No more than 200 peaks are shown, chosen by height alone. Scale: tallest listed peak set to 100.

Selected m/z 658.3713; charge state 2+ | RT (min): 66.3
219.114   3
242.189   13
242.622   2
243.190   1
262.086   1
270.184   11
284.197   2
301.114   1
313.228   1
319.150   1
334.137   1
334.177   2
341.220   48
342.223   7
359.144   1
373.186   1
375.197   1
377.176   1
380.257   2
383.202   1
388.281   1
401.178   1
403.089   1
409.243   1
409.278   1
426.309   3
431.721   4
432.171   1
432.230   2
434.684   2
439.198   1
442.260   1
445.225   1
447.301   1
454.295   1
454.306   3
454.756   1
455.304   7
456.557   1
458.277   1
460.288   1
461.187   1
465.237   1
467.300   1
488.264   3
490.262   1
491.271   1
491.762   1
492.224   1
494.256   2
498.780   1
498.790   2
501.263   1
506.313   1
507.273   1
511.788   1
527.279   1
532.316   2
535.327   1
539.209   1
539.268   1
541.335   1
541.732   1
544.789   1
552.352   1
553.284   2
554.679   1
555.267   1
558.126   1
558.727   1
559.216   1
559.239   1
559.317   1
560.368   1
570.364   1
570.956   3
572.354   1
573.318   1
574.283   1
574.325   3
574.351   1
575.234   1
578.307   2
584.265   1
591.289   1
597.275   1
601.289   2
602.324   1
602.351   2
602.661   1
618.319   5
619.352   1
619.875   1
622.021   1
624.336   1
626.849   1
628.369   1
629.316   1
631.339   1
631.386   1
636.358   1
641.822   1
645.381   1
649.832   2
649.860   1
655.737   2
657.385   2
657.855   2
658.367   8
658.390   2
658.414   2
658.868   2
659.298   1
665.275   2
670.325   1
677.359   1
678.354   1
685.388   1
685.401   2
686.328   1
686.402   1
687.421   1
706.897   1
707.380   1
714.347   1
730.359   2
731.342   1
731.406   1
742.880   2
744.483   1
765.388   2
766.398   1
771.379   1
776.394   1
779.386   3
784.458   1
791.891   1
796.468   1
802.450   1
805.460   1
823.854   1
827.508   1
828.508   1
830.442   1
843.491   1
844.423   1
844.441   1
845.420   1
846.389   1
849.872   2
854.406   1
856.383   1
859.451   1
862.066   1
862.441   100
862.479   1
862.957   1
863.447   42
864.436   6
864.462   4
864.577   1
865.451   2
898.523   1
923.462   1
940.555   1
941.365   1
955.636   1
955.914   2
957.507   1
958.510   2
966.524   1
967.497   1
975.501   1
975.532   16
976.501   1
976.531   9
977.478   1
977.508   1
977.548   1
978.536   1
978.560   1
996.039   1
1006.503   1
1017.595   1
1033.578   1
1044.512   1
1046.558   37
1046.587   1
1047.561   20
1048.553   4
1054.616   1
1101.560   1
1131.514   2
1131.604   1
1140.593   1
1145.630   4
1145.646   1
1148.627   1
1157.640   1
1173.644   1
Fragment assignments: 377.176 [y3+], 490.262 [y4+], 618.319 [y5+], 765.388 [y6+], 383.202 [y6++], 862.441 [y7+], 431.721 [y7++], 975.532 [y8+], 488.264 [y8++], 1046.558 [y9+], 1145.630 [y10+], 573.318 [y10++], 270.184 [b2+], 341.220 [b3+], 454.306 [b4+], 601.289 [y5-NH3+], 844.423 [y7-H2O+], 957.507 [y8-H2O+], 958.510 [y8-NH3+], 242.189 [a2+], 313.228 [a3+], 426.309 [a4+], 649.860 [precursor-NH3++], 658.367 [precursor++], 284.197 [VAL internal], 373.186 [PFQ internal], 243.190 [a2+ isotope], 342.223 [b3+ isotope], 658.868 [precursor++ isotope], 766.398 [y6+ isotope], 845.420 [y7-H2O+ isotope], 863.447 [y7+ isotope], 976.531 [y8+ isotope], 1047.561 [y9+ isotope]
Proposed peptide: [Carbamidomethyl]-LVALPFQLDSR
Certainty: 85%
Lower-ranked matches: none found
Chemical formula: C60H98N16O17
Calculated monoisotopic mass: 1314.7296 Da
Share of listed intensity explained: 65%
Bonds covered: 8 of 10
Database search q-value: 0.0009
From protein: Fc gamma binding protein (FCGBP, A0AAA9SGY6)
Location: 2156-2166
Taxon: Bos taurus
Precursor neutral mass: 1314.728 Da

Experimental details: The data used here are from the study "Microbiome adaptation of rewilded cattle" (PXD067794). The sample derives from Bos taurus. Sample conditions: material: feces; setting: rewilded free-ranging herd, forest and coastal foraging; extract: microbial cell protein, in-gel tryptic digest. Proteins were cut into peptides with trypsin. Instrument | timsTOF Pro.